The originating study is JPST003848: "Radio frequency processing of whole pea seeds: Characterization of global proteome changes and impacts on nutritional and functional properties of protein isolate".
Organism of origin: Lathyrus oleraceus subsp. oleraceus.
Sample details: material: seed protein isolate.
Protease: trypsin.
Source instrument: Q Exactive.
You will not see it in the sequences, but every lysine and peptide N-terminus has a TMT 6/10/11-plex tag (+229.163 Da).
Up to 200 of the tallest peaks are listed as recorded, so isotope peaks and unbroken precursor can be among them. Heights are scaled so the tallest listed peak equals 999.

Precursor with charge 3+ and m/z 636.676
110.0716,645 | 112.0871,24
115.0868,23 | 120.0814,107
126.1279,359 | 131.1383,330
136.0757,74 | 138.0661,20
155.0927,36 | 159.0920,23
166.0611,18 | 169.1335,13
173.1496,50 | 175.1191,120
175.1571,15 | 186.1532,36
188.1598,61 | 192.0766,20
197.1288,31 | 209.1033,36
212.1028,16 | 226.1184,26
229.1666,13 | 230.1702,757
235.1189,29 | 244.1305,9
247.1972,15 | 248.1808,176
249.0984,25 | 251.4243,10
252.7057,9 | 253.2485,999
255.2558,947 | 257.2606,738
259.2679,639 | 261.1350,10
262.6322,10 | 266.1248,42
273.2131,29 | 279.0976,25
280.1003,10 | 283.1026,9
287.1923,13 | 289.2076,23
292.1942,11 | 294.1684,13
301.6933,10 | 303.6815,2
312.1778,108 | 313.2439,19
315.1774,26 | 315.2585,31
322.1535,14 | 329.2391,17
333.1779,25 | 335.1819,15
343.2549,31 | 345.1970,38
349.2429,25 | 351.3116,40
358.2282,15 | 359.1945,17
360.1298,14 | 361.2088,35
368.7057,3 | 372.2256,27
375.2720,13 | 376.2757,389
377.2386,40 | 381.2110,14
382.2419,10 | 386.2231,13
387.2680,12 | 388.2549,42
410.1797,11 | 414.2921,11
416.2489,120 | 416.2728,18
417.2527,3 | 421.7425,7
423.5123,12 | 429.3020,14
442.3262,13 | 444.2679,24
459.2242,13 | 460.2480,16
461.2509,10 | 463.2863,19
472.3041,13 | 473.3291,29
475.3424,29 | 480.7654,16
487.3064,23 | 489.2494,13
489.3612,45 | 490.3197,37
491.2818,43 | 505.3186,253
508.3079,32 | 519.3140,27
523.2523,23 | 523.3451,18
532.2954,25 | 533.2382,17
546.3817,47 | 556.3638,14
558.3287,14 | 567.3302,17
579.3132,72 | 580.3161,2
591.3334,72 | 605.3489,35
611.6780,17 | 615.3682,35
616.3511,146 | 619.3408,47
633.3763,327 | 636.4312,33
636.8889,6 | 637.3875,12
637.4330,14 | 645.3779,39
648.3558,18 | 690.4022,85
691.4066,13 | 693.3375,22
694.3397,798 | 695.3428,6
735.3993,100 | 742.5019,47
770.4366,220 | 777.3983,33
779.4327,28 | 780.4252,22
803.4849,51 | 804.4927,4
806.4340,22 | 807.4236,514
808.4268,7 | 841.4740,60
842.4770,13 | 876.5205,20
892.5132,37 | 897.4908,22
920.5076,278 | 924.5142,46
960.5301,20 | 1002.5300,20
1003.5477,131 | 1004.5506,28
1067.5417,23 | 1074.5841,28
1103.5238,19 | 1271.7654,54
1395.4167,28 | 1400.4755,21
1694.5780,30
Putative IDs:
* WYDLLM[+15.9949]AHQEK (prob. 0.99)
Calculated monoisotopic mass: 1907.0017 Da
Share of listed intensity explained: 47%
Backbone bonds with an ion: 10 of 10
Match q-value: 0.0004
Order not fixed by the main ion series: none
Interpreted peaks: 110.0716 immonium H, 126.1279 reporter, 131.1383 reporter, 136.0757 immonium Y, 159.0920 immonium W, 230.1702 tag ion, 376.2757 y1, 388.2549 a1, 416.2489 b1, 417.2527 b1 M+1, 487.3064 y2-H2O, 505.3186 y2, 579.3132 b2, 580.3161 b2 M+1, 615.3682 y3-H2O, 616.3511 y3-NH3, 633.3763 y3, 694.3397 b3, 695.3428 b3 M+1, 770.4366 y4, 779.4327 a4, 807.4236 b4, 808.4268 b4 M+1, 841.4740 y5, 842.4770 y5 M+1, 892.5132 a5, 920.5076 b5, 924.5142 y6-CH4SO, 1003.5477 b6-CH4SO, 1004.5506 b6-CH4SO M+1, 1067.5417 b6, 1074.5841 b7-CH4SO